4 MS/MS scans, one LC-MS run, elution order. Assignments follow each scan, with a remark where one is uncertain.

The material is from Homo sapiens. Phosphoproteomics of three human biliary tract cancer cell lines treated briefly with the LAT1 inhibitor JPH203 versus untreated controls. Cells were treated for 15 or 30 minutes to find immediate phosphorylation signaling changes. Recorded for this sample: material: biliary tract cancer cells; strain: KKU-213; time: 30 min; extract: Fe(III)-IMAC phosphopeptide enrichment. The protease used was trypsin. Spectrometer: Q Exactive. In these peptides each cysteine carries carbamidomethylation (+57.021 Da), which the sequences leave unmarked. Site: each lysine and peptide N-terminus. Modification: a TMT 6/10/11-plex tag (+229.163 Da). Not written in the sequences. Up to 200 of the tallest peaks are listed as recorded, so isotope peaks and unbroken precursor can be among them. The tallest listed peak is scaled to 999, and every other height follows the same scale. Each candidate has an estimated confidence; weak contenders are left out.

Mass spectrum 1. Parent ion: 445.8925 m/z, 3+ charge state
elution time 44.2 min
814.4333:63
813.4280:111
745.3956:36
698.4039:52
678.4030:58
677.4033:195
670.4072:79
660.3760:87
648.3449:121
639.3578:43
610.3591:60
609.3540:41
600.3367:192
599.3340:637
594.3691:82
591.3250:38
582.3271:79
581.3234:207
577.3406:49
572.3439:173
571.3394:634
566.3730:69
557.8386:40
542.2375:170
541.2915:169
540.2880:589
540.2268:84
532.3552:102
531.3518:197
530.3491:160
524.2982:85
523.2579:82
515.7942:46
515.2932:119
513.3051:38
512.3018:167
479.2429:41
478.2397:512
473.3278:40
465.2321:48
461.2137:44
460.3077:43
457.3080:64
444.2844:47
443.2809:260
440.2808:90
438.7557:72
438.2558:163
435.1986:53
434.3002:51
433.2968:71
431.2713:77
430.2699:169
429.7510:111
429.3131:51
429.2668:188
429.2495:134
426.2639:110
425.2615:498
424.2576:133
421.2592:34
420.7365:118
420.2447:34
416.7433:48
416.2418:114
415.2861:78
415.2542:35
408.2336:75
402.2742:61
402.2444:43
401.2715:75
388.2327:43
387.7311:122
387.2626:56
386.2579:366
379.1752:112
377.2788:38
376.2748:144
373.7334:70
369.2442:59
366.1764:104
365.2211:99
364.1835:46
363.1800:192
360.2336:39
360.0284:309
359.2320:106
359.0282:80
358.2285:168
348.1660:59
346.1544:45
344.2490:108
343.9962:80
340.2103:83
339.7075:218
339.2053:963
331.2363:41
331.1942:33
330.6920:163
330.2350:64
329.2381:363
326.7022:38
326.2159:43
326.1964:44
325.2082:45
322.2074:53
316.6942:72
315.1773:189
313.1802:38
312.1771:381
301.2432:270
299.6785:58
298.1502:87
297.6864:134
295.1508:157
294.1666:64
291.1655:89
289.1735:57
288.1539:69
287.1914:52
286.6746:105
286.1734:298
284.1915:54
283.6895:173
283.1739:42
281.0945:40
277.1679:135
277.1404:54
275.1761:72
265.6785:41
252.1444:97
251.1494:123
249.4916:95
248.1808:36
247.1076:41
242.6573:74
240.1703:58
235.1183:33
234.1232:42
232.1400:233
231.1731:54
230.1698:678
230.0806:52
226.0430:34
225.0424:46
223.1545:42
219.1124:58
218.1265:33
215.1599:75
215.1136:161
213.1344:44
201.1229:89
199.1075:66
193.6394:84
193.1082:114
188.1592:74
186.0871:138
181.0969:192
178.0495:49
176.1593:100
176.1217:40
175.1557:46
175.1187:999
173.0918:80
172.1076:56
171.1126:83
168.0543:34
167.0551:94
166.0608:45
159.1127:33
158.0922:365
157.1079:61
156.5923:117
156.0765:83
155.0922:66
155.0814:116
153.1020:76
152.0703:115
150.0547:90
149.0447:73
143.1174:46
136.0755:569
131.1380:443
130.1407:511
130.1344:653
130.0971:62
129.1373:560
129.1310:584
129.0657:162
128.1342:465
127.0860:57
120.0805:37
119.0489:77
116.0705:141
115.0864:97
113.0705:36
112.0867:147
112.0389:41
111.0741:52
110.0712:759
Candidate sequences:
  VGGS[+79.9663]SVDLHR | 0.60
  VGGSS[+79.9663]VDLHR | 0.40
The peaks do not settle the modification site.
Neutral mass: 1334.656 Da
Annotated peaks (best match): 110.07 -> immonium H | 111.07 -> immonium H iso1 | 112.09 -> immonium R-NH3 | 128.13 -> reporter ion | 129.13 -> reporter ion | 129.14 -> reporter ion | 130.13 -> reporter ion | 130.14 -> reporter ion | 131.14 -> reporter ion | 156.59 -> y2²⁺ | 157.11 -> y1-H2O | 158.09 -> y1-NH3 | 175.12 -> y1 | 176.12 -> y1 iso1 | 213.13 -> y3²⁺ | 230.17 -> tag ion | 231.17 -> tag ion iso1 | 294.17 -> y2-H2O | 295.15 -> y2-NH3 | 301.24 -> a1 | 312.18 -> y2 | 313.18 -> y2 iso1 | 329.24 -> b1 | 366.18 -> internal DLH | 386.26 -> b2 | 387.26 -> b2 iso1 | 408.23 -> y3-NH3 | 415.29 -> a3 | 425.26 -> y3 | 426.26 -> y3 iso1 | 443.28 -> b3 | 444.28 -> b3 iso1 | 512.30 -> b4-H3PO4 | 513.31 -> b4-H3PO4 iso1 | 523.26 -> y4-NH3 | 540.29 -> y4 | 541.29 -> y4 iso1 | 599.33 -> b5-H3PO4 | 600.34 -> b5-H3PO4 iso1 | 639.36 -> y5 | 698.40 -> b6-H3PO4 | 813.43 -> b7-H3PO4 | 814.43 -> b7-H3PO4 iso1

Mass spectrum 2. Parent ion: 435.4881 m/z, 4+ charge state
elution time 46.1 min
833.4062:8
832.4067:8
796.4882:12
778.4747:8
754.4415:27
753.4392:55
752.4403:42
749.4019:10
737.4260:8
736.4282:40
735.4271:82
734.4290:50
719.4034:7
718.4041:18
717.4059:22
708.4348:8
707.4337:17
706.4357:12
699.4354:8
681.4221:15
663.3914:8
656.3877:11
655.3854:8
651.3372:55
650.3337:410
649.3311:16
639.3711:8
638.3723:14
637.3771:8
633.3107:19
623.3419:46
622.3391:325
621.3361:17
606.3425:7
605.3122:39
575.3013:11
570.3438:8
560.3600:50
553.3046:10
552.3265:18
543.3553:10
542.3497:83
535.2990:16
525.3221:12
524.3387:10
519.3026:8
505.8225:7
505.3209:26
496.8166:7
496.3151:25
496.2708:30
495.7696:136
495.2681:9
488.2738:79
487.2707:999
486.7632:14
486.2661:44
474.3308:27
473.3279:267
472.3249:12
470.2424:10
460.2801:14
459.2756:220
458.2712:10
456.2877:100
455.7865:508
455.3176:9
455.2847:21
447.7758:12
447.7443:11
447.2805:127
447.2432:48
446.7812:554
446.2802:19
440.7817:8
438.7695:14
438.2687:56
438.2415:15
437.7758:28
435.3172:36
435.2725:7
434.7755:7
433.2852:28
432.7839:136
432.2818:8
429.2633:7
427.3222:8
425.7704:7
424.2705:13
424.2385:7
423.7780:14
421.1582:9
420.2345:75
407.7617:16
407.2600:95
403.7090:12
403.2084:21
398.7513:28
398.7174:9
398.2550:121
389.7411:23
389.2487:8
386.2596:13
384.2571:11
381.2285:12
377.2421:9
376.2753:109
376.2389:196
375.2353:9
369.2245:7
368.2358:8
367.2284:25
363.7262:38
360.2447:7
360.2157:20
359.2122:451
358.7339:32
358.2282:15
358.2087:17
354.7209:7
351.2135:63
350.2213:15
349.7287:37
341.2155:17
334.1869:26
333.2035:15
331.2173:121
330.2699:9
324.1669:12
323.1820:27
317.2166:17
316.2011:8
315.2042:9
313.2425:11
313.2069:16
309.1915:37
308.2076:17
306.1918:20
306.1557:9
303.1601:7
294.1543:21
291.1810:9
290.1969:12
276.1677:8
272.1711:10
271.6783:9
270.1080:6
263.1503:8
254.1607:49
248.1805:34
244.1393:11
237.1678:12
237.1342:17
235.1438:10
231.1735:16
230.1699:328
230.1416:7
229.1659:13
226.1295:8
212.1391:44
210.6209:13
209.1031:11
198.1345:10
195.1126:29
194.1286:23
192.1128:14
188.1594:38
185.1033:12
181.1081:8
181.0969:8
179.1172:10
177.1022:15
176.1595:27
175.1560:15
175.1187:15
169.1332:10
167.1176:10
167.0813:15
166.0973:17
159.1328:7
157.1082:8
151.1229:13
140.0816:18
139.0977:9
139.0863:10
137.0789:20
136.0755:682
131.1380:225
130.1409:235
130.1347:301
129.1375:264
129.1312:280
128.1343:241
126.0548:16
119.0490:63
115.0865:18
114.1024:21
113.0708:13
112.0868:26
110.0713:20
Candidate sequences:
  EQYVPPRS[+79.9663]PK | 0.99
Molecular formula: C70[13C]8H126N17[15N]2O23P; Precursor mass error: +0.7 ppm; Matched intensity: 67%; Neutral mass: 1737.923 Da
Annotated peaks: 112.09 -> immonium R-NH3 | 128.13 -> reporter ion | 129.13 -> reporter ion | 129.14 -> reporter ion | 130.13 -> reporter ion | 130.14 -> reporter ion | 131.14 -> reporter ion | 136.08 -> immonium Y | 137.08 -> immonium Y iso1 | 167.12 -> internal PP-CO | 195.11 -> internal PP | 230.17 -> tag ion | 231.17 -> tag ion iso1 | 237.17 -> y2²⁺ | 254.16 -> internal PR | 271.68 -> y3-H3PO4²⁺ | 331.22 -> a1 | 349.73 -> y4-H3PO4²⁺ | 351.21 -> internal PPR | 359.21 -> b1 | 360.22 -> b1 iso1 | 376.28 -> y1 | 398.26 -> y5-H3PO4²⁺ | 398.72 -> y4²⁺ | 421.16 -> internal PRS[+79.9663] | 438.24 -> y5-H2O²⁺ | 446.78 -> y6-H3PO4²⁺ | 447.24 -> y5²⁺ | 447.28 -> y6-H3PO4²⁺ iso1 | 447.74 -> y5²⁺ iso1 | 455.32 -> y2-H2O | 459.28 -> a2 | 460.28 -> a2 iso1 | 470.24 -> b2-NH3 | 473.33 -> y2 | 474.33 -> y2 iso1 | 487.27 -> b2 | 488.27 -> b2 iso1 | 495.77 -> y6²⁺ | 496.27 -> y6²⁺ iso1 | 496.32 -> y7-H3PO4²⁺ | 496.82 -> y7-H3PO4²⁺ iso1 | 542.35 -> y3-H3PO4 | 543.36 -> y3-H3PO4 iso1 | 622.34 -> a3 | 623.34 -> a3 iso1 | 633.31 -> b3-NH3 | 650.33 -> b3 | 651.34 -> b3 iso1 | 749.40 -> b4

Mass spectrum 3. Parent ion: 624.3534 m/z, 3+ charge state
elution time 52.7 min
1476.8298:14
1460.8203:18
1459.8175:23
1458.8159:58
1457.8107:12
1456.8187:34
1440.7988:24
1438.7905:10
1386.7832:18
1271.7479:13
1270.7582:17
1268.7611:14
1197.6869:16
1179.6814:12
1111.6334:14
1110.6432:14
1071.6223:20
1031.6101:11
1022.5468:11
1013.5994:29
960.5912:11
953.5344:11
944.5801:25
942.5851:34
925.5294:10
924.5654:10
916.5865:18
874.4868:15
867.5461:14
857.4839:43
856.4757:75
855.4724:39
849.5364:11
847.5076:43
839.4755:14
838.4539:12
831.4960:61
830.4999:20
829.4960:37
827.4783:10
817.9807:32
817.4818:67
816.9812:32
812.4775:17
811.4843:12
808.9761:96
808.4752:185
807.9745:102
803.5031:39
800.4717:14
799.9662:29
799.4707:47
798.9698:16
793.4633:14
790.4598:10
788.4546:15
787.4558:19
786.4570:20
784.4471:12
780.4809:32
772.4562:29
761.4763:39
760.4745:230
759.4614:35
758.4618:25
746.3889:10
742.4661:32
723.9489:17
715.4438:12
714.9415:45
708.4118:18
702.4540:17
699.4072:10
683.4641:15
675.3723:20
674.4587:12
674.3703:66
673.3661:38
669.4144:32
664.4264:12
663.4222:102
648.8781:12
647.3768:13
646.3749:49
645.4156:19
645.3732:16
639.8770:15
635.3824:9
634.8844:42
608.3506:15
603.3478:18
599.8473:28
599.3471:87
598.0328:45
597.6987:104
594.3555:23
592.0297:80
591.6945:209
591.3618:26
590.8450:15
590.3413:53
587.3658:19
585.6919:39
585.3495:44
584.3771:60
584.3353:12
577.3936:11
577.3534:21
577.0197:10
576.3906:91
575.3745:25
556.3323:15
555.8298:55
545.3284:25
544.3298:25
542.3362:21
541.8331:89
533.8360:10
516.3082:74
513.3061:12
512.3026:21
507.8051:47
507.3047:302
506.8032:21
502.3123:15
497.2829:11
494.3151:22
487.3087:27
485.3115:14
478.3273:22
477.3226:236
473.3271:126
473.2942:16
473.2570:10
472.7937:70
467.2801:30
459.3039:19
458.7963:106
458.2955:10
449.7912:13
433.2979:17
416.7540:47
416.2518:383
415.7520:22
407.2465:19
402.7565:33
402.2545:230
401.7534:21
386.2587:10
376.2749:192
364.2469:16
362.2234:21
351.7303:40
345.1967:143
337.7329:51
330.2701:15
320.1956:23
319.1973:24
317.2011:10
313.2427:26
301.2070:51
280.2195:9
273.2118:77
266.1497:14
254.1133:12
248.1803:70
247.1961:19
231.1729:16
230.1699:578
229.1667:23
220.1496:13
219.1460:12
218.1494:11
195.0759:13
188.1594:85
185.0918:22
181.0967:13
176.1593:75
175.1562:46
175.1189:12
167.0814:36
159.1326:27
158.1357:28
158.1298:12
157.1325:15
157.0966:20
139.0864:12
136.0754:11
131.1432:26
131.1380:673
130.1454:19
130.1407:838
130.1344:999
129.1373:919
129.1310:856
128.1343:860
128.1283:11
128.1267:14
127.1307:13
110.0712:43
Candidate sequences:
  DKEIS[+79.9663]PSVTK | 0.99
Molecular formula: C71[13C]12H143N15[15N]3O27P; Precursor mass error: -2.0 ppm; Matched intensity: 67%; Neutral mass: 1870.038 Da
Annotated peaks: 127.13 -> reporter ion | 128.13 -> reporter ion | 128.13 -> reporter ion | 128.13 -> reporter ion | 129.13 -> reporter ion | 129.14 -> reporter ion | 130.13 -> reporter ion | 130.14 -> reporter ion | 130.15 -> reporter ion | 131.14 -> reporter ion | 131.14 -> reporter ion | 230.17 -> tag ion | 231.17 -> tag ion iso1 | 317.20 -> a1 | 345.20 -> b1 | 351.73 -> b2²⁺ | 376.27 -> y1 | 407.25 -> b3-H2O²⁺ | 416.25 -> b3²⁺ | 416.75 -> b3²⁺ iso1 | 472.79 -> b4²⁺ | 473.29 -> b4²⁺ iso1 | 477.32 -> y2 | 478.33 -> y2 iso1 | 507.30 -> b5-H3PO4²⁺ | 507.81 -> b5-H3PO4²⁺ iso1 | 555.83 -> b6-H3PO4²⁺ | 556.33 -> b6-H3PO4²⁺ iso1 | 576.39 -> y3 | 577.39 -> y3 iso1 | 591.69 -> precursor-H3PO4³⁺ | 592.03 -> precursor-H3PO4³⁺ iso1 | 599.35 -> b7-H3PO4²⁺ | 599.85 -> b7-H3PO4²⁺ iso1 | 645.42 -> y4-H2O | 648.88 -> b8-H3PO4²⁺ | 663.42 -> y4 | 664.43 -> y4 iso1 | 674.46 -> a2 | 699.41 -> b9-H3PO4²⁺ | 702.45 -> b2 | 714.94 -> y9-H3PO4²⁺ | 715.44 -> y9-H3PO4²⁺ iso1 | 742.47 -> y5-H2O | 760.47 -> y5 | 761.48 -> y5 iso1 | 803.50 -> a3 | 829.50 -> y6-H3PO4 | 830.50 -> y6-H3PO4 iso1 | 831.50 -> b3 | 916.59 -> a4 | 942.59 -> y7-H3PO4 | 944.58 -> b4 | 1013.60 -> b5-H3PO4 | 1022.55 -> y7-H2O | 1071.62 -> y8-H3PO4 | 1197.69 -> b7-H3PO4

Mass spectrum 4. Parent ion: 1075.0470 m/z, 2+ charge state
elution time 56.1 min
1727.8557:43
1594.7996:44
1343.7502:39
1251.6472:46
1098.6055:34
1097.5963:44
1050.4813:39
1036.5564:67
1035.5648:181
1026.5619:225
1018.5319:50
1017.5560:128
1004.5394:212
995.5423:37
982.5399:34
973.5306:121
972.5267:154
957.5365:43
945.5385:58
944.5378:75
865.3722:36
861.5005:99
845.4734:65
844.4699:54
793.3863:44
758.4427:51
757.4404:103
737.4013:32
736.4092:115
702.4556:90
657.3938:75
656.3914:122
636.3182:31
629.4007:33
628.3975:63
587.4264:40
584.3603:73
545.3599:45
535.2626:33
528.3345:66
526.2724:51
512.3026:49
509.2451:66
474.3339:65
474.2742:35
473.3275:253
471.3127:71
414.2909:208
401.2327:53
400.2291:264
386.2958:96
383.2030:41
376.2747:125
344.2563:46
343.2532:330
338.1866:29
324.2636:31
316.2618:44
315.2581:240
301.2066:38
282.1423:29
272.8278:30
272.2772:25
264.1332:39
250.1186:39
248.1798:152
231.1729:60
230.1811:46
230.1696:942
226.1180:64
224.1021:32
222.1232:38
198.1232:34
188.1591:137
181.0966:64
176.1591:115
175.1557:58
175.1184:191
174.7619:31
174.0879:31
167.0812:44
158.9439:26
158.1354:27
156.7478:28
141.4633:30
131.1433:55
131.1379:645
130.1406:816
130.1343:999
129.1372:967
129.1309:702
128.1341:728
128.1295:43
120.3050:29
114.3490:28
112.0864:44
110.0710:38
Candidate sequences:
  LAGGQTSQPTTPLTS[+79.9663]PQR | 0.60
  LAGGQTSQPTT[+79.9663]PLTSPQR | 0.25
  LAGGQTSQPT[+79.9663]TPLTSPQR | 0.10
  LAGGQTSQPTTPLT[+79.9663]SPQR | 0.05
The peaks do not settle the modification site.
Neutral mass: 2148.079 Da
Annotated peaks (best match): 112.09 -> immonium R-NH3 | 128.13 -> reporter ion | 128.13 -> reporter ion | 129.13 -> reporter ion | 129.14 -> reporter ion | 130.13 -> reporter ion | 130.14 -> reporter ion | 131.14 -> reporter ion | 131.14 -> reporter ion | 175.12 -> y1 | 230.17 -> tag ion | 231.17 -> tag ion iso1 | 315.26 -> a1 | 316.26 -> a1 iso1 | 343.25 -> b1 | 344.26 -> b1 iso1 | 383.20 -> y3-NH3 | 386.30 -> a2 | 400.23 -> y3 | 401.23 -> y3 iso1 | 414.29 -> b2 | 471.31 -> b3 | 528.33 -> b4 | 628.40 -> a5 | 629.40 -> a5 iso1 | 656.39 -> b5 | 657.39 -> b5 iso1 | 757.44 -> b6 | 758.44 -> b6 iso1 | 844.47 -> b7 | 944.54 -> a8 | 945.54 -> a8 iso1 | 972.53 -> b8 | 973.53 -> b8 iso1